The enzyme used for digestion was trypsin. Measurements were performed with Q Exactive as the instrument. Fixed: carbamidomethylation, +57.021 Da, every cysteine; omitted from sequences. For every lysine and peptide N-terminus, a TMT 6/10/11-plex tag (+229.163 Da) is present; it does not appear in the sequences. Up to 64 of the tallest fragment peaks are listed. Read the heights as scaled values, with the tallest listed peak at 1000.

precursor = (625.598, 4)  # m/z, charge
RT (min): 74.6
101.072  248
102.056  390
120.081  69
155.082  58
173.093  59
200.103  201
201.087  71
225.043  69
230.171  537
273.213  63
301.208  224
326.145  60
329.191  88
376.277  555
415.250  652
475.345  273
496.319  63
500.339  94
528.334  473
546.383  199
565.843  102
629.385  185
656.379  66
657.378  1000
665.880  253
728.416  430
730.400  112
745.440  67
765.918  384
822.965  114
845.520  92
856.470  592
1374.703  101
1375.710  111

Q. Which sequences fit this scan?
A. ANLEAQIAEAEERGELAVK (99%)

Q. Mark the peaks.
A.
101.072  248 imm. Q
102.056  390 imm. E
120.081  69 ?
155.082  58 ?
173.093  59 internal-EA-CO
200.103  201 internal-AQ
201.087  71 internal-EA
225.043  69 ?
230.171  537 cleaved tag
273.213  63 a1
301.208  224 b1
326.145  60 ?
329.191  88 ?
376.277  555 y1
415.250  652 b2
475.345  273 y2
496.319  63 ?
500.339  94 a3
528.334  473 b3
546.383  199 y3
565.843  102 y8++
629.385  185 a4
656.379  66 ?
657.378  1000 b4
665.880  253 y10++
728.416  430 b5
730.400  112 y11++
745.440  67 ?
765.918  384 y12++
822.965  114 ?
845.520  92 y6
856.470  592 b6
1374.703  101 ?
1375.710  111 ?

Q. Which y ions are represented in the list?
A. y1, y2, y3, y6, y8, y10, y11 and y12.

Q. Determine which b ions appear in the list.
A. b1, b2, b3, b4, b5 and b6.